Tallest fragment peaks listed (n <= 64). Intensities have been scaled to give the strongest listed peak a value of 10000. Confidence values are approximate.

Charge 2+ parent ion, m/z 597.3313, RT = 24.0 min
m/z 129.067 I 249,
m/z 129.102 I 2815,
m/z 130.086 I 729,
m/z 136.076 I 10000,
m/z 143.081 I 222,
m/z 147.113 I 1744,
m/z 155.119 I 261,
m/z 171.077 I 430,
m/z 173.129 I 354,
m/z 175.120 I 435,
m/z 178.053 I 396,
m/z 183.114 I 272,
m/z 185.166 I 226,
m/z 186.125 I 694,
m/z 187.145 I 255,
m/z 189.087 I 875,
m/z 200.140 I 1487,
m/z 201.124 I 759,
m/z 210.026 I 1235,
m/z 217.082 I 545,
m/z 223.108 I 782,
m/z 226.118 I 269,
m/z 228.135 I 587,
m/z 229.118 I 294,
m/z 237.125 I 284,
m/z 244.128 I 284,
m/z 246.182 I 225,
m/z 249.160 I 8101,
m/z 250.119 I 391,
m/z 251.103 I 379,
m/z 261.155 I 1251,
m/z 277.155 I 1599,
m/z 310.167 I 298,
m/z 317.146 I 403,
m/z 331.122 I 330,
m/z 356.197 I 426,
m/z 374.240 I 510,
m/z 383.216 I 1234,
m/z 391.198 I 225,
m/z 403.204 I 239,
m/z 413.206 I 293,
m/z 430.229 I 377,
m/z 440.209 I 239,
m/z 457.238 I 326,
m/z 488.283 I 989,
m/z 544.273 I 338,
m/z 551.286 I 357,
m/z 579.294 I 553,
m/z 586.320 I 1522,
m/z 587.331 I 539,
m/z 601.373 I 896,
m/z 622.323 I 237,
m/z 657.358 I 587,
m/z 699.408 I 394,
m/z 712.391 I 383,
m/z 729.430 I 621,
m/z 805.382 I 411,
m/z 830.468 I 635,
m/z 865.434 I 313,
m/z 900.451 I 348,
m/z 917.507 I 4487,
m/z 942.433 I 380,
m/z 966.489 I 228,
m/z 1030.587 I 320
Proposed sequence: YISTQLNINK
Confidence: 99%
Mods: none | Monoisotopic mass: 1192.6452 Da | Intensity explained: 71% | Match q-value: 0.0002 | Neutral mass: 1192.648 Da | Order not shown by the fragments: none
Peak labels:
m/z 129.067 I 249 [unknown],
m/z 129.102 I 2815 [y1-H2O],
m/z 130.086 I 729 [y1-NH3],
m/z 136.076 I 10000 [imm Y],
m/z 143.081 I 222 [unknown],
m/z 147.113 I 1744 [y1],
m/z 155.119 I 261 [unknown],
m/z 171.077 I 430 [internal ST-H2O],
m/z 173.129 I 354 [internal IS-CO],
m/z 175.120 I 435 [unknown],
m/z 178.053 I 396 [unknown],
m/z 183.114 I 272 [internal IS-H2O],
m/z 185.166 I 226 [unknown],
m/z 186.125 I 694 [unknown],
m/z 187.145 I 255 [unknown],
m/z 189.087 I 875 [internal ST],
m/z 200.140 I 1487 [internal LN-CO],
m/z 201.124 I 759 [internal IS],
m/z 210.026 I 1235 [unknown],
m/z 217.082 I 545 [unknown],
m/z 223.108 I 782 [unknown],
m/z 226.118 I 269 [unknown],
m/z 228.135 I 587 [internal LN],
m/z 229.118 I 294 [unknown],
m/z 237.125 I 284 [unknown],
m/z 244.128 I 284 [y2-NH3],
m/z 246.182 I 225 [unknown],
m/z 249.160 I 8101 [a2],
m/z 250.119 I 391 [unknown],
m/z 251.103 I 379 [unknown],
m/z 261.155 I 1251 [y2],
m/z 277.155 I 1599 [b2],
m/z 310.167 I 298 [unknown],
m/z 317.146 I 403 [internal STQ],
m/z 331.122 I 330 [unknown],
m/z 356.197 I 426 [unknown],
m/z 374.240 I 510 [y3],
m/z 383.216 I 1234 [unknown],
m/z 391.198 I 225 [unknown],
m/z 403.204 I 239 [unknown],
m/z 413.206 I 293 [unknown],
m/z 430.229 I 377 [internal ISTQ],
m/z 440.209 I 239 [unknown],
m/z 457.238 I 326 [internal TQLN],
m/z 488.283 I 989 [y4],
m/z 544.273 I 338 [unknown],
m/z 551.286 I 357 [unknown],
m/z 579.294 I 553 [unknown],
m/z 586.320 I 1522 [unknown],
m/z 587.331 I 539 [unknown],
m/z 601.373 I 896 [y5],
m/z 622.323 I 237 [unknown],
m/z 657.358 I 587 [unknown],
m/z 699.408 I 394 [unknown],
m/z 712.391 I 383 [y6-NH3],
m/z 729.430 I 621 [y6],
m/z 805.382 I 411 [unknown],
m/z 830.468 I 635 [y7],
m/z 865.434 I 313 [unknown],
m/z 900.451 I 348 [unknown],
m/z 917.507 I 4487 [y8],
m/z 942.433 I 380 [unknown],
m/z 966.489 I 228 [unknown],
m/z 1030.587 I 320 [y9]

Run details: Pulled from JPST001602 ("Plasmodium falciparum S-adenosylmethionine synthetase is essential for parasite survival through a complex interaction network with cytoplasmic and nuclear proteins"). The digesting enzyme was trypsin. The fragmentation method was HCD.